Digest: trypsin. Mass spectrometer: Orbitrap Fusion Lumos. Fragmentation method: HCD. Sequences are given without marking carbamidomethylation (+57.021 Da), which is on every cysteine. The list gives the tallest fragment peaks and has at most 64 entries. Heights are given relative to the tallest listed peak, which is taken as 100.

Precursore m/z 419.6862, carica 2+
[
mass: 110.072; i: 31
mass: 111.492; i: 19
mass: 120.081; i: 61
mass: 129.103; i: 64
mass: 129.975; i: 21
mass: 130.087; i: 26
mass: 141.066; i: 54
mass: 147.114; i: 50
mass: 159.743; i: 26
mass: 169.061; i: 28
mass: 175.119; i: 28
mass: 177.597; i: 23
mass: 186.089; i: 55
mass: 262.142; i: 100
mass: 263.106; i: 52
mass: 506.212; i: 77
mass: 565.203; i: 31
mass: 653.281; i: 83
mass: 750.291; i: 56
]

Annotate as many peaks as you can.
147.114 y1 | 262.142 y2 | 506.212 y4 | 653.281 y5 | 186.089 b2 | 129.103 y1-H2O | 130.087 y1-NH3 | 750.291 y6-NH3 | 169.061 b2-NH3 | 263.106 internal FD | 120.081 immonium F

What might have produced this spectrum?
ANFDEDK
Certainty: confident
Alternative assignments: none in contention

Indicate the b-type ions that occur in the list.
b2.

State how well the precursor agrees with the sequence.
From the calculated m/z, 419.6825, an error of +8.8 ppm follows.

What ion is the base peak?
m/z 262.142 = y2; the last 2 residues (DK), charge 1+.

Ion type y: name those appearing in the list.
y1, y2, y4 and y5.